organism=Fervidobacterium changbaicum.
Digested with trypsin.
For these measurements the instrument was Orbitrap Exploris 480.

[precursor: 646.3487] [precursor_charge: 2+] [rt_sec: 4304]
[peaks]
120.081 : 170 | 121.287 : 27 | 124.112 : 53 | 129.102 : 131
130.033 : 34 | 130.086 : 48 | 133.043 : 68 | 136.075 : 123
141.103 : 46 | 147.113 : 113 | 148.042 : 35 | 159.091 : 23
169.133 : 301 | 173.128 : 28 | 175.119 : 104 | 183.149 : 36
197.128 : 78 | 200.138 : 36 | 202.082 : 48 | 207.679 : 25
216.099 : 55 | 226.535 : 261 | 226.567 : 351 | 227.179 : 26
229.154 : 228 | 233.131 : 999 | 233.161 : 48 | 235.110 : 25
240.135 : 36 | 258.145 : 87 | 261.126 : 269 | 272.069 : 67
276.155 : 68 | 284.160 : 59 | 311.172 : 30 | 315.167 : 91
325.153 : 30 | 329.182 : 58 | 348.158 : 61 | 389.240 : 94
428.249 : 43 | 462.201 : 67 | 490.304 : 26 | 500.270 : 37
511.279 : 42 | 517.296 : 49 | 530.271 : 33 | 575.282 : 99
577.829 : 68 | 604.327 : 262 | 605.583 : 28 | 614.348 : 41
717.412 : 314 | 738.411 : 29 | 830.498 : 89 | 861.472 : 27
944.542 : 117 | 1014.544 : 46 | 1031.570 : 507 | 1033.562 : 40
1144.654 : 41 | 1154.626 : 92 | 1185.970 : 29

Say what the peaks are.
y(1)-18 (129.102); y(1)-17 (130.086); y(1) (147.113); b(2)-64 (197.128); int SN (202.082); int SQ (216.099); a(2) (233.131); y(2)-18 (258.145); b(2) (261.126); y(2) (276.155); b(3)-64 (284.160); int LSQ-18 (311.172); int ISN (315.167); int LSQ (329.182); b(3) (348.158); y(3) (389.240); int ISNI (428.249); b(4) (462.201); y(4)-17 (500.270); y(4) (517.296); b(5) (575.282); y(5) (604.327); precursor-64(2+) (614.348); y(6) (717.412); y(7) (830.498); y(8) (944.542); y(9)-17 (1014.544); y(9) (1031.570); y(10) (1144.654)

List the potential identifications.
M[+15.9949]ISNILSQIEK (prob. 0.99)

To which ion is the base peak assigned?
The m/z 233.131 peak is a(2), meaning the first 2 residues (MI), charge 1+, minus CO.

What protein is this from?
DNA ligase (ligA, A0AAE5XD04), residues 487 to 497.